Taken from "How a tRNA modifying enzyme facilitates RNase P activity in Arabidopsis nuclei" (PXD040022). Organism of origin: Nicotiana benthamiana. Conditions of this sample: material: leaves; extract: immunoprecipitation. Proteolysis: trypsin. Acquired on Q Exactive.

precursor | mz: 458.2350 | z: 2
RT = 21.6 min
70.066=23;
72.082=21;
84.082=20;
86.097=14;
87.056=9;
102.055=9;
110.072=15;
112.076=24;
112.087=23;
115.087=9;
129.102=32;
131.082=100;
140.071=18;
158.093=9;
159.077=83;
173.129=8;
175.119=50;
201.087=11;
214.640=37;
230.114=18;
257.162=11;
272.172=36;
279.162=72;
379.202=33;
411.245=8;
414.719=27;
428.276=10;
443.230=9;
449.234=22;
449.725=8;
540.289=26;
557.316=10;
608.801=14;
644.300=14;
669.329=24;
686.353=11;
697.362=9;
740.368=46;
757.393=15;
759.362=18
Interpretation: SAAEERPR (confidence 0.99)
PTMs: none; Chemical formula: C36H62N14O14; Precursor error: -1.7 ppm; Intensity explained: 72%
Assigned peaks:
70.07 immonium P
102.06 immonium E
112.09 immonium R-NH3
131.08 a2
158.09 y1-NH3
159.08 b2
175.12 y1
201.09 int(AE)
230.11 b3
272.17 y2
279.16 y4++
379.20 y6++
411.25 y3-NH3
414.72 y7++
428.28 y3
449.23 p-H2O++
449.73 p-NH3++
540.29 y4-NH3
557.32 y4
644.30 b6
669.33 y5-NH3
686.35 y5
740.37 y6-NH3
757.39 y6